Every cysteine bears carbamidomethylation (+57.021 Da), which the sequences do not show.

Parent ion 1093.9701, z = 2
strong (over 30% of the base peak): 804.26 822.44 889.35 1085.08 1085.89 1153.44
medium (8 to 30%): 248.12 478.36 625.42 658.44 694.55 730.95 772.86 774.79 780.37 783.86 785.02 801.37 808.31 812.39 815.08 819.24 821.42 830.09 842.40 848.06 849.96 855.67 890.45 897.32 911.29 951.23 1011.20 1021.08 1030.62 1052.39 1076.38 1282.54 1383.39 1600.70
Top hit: KTDENSETETTEQTDTETK - probable
PTMs: none
Observed mass: 2185.926 Da
Order not fixed by the main ion series: K1-E7, Q13-D15, T16-E17, T18-K19
Assignments: 248.12: y2+; 478.36: y4+; 804.26: b7+; 822.44: y7+; 951.23: y8+; 1021.08: b18++ or y18-H2O++; 1052.39: y9+; 1085.08: precursor-H2O++; 1153.44: y10+; 1282.54: y11+

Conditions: organism=Filifactor alocis. The study compares the whole proteomes of a Filifactor alocis reference strain and nine clinical oral isolates by label-free quantification, in triplicate cultures per strain. Strains carrying the RTX toxin gene ftxA are compared with strains lacking it. Experimental condition: material: cells; medium: fastidious anaerobe agar; time: 3 days; extract: tryptic digest (PreOmics iST). Proteins were subjected to digestion with trypsin. Peptides were fragmented with HCD and the spectra were recorded on Orbitrap Fusion. MS2 resolution: low (0.5 m/z tolerance).